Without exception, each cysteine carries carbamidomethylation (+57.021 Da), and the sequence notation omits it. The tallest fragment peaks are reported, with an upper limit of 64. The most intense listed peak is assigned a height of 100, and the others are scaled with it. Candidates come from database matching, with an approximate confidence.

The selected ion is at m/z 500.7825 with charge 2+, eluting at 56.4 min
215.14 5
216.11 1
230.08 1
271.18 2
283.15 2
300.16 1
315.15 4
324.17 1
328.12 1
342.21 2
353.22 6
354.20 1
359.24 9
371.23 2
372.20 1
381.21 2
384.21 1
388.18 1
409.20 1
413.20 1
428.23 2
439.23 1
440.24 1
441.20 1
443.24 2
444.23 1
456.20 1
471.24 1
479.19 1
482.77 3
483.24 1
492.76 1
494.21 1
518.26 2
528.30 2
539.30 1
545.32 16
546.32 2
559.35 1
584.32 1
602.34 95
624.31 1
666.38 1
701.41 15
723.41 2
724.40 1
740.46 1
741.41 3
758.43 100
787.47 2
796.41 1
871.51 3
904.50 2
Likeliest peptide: ELGVGWAIR
Probability: 70%
Also possible: ELGVGWALR (prob. 30%)
Mass alone cannot separate the I and L versions.
Annotation (best match): 215.14 [a_2] | 271.18 [y_2-NH3] | 300.16 [b_3] | 315.15 [GWA internal] | 342.21 [y_3-NH3] | 359.24 [y_3] | 381.21 [b_4-H2O] | 428.23 [GWAI internal] | 528.30 [y_4-NH3] | 545.32 [y_4] | 602.34 [y_5] | 624.31 [b_6-H2O] | 701.41 [y_6] | 741.41 [y_7-NH3] | 758.43 [y_7] | 871.51 [y_8]

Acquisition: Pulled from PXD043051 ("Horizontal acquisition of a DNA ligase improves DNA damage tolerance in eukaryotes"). Sample from Adineta vaga. Recorded for this sample: material: whole animal soluble protein extract. Digest: trypsin. The instrument in this experiment was timsTOF Pro.